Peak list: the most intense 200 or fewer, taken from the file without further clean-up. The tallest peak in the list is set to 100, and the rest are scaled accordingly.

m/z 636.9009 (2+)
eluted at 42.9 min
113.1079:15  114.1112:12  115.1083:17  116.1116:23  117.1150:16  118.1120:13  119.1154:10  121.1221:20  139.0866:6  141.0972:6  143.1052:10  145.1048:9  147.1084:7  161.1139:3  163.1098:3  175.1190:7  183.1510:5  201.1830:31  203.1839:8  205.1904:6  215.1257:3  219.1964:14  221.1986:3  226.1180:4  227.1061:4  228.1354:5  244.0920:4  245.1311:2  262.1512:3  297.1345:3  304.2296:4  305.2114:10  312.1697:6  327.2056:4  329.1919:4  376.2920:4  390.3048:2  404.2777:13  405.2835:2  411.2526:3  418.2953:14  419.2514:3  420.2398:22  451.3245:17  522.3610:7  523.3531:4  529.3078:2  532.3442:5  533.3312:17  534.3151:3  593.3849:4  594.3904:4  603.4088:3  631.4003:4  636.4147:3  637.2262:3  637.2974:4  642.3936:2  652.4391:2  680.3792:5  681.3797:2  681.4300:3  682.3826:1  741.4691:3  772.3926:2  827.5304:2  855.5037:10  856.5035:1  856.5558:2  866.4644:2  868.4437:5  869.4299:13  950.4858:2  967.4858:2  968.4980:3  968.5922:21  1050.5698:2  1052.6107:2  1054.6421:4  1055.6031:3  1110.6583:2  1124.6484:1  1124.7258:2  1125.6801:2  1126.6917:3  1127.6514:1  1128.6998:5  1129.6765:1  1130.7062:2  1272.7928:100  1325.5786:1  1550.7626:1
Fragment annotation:
y1	175.12
y3	329.19
y5	529.31
y6	642.39
y7	741.47
y8	855.50
b1	418.30
b2	532.34
b3	631.40
y3-NH3	312.17
y8-H2O 2+	419.25
b5-H2O	827.53
a1	390.30
a3	603.41
precursor	1272.79
intact tag	305.21
tag reporter	113.11
tag reporter	114.11
tag reporter	115.11
tag reporter	116.11
tag reporter	117.12
tag reporter	118.11
tag reporter	119.12
tag reporter	121.12
y8 13C	856.50
What it could be:
- [iTRAQ8plex]-LNVITVGPR | 90%
Explained intensity: 46%; Bonds covered: 6 of 8; Protein match: Catalase (CAT, P04040); Position in protein: 39-47; Taxon: Homo sapiens; Residues the ladder does not order: T5-V6, G7-P8

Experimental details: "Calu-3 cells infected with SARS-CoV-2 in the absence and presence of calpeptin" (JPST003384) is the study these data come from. Derived from Homo sapiens. Sample conditions: strain: Calu-3; material: cells. Digestion of the proteins employed trypsin. Which instrument? TripleTOF 5600.